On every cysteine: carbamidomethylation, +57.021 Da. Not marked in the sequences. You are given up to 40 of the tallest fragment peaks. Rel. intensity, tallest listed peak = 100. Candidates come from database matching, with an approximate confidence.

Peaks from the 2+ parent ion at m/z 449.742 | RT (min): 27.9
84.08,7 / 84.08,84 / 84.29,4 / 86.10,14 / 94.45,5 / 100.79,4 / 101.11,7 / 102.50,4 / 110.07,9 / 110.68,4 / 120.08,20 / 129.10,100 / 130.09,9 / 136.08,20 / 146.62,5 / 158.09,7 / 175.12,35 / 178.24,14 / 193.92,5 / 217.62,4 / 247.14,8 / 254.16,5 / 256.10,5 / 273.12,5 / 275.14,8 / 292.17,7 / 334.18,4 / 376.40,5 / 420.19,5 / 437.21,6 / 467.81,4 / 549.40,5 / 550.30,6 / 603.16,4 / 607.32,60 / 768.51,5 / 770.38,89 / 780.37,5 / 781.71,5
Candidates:
- KYGLFDR 0.99
Modifications: none | Theoretical neutral mass: 897.4709 Da | Explained intensity: 63%
Explained peaks:
- 84.08: immonium K-NH3
- 86.10: immonium L/I
- 101.11: a1
- 120.08: immonium F
- 136.08: immonium Y
- 158.09: y1-NH3
- 175.12: y1
- 273.12: y2-NH3
- 275.14: b2-NH3
- 292.17: b2
- 334.18: internal-YGL
- 420.19: y3-NH3
- 437.21: y3
- 550.30: y4
- 607.32: y5
- 770.38: y6

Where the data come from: Derived from Prevotella intermedia ATCC 25611 = DSM 20706. Experimental condition: strain: ATCC 25611; medium: brain-heart infusion and tryptic soy broth with hemin, vitamin K and cysteine; time: 24 h growth. The sample was digested using trypsin. The spectra were recorded on Orbitrap Fusion Lumos.